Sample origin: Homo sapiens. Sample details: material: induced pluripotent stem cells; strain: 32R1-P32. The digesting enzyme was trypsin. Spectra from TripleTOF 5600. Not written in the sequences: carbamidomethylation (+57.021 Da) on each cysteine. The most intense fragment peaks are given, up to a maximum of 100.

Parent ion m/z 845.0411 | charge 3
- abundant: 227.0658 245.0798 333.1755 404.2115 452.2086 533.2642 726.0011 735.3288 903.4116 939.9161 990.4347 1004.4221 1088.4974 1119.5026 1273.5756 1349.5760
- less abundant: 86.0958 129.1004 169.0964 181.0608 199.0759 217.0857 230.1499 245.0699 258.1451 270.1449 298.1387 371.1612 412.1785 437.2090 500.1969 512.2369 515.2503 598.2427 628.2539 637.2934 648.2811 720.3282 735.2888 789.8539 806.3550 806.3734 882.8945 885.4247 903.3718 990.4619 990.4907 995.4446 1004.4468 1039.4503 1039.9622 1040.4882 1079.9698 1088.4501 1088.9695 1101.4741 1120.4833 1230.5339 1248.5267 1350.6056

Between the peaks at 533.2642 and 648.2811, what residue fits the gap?
The observed gap, 115.0169, agrees with the residue mass of aspartate (D), 115.0269.

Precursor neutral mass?
2532.101 Da = 3 × (m/z − 1.00728).

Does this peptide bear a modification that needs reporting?
Nope.

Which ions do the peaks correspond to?
y(3)+ +GEK at 333.1755, y(4)+ +A at 404.2115, y(5)+ +E at 533.2642, y(6)+ +D at 648.2811, y(7)+ +S at 735.3288, y(8)+ +A at 806.3550, y(9)+ +P at 903.4116, y(9)++ at 452.2086, y(10)+ +S at 990.4347, y(12)+ +EE at 1248.5267, y(13)+ +T at 1349.5760, y(15)++ +TK at 789.8539, y(17)++ +GE at 882.8945, y(18)++ +N at 939.9161, y(19)++ +E at 1004.4468, y(20)++ +A at 1039.9622, y(21)++ +P at 1088.4974, b(2)+ +ED at 245.0798, y(2)-H2O+ at 258.1451, y(5)-H2O+ at 515.2503, y(11)-H2O+ at 1101.4741, y(12)-H2O+ at 1230.5339, y(19)-H2O++ at 995.4446, y(21)-NH3++ at 1079.9698, b(2)-H2O+ at 227.0658, b(4)-H2O+ at 437.2090, b(6)-H2O+ at 637.2934, b(22)-H2O++ at 1120.4833, a(2)+ at 217.0857, int(PA) at 169.0964, int(TK) at 230.1499, int(PAE) at 298.1387, int(PASDE) at 500.1969, immonium L/I at 86.0958

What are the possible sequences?
EDLPAENGETKTEESPASDEAGEK, firm, 99%

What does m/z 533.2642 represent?
Peak m/z 533.2642 -> y(5)+: the last 5 residues (EAGEK), charge 1+.

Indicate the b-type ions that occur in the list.
b2.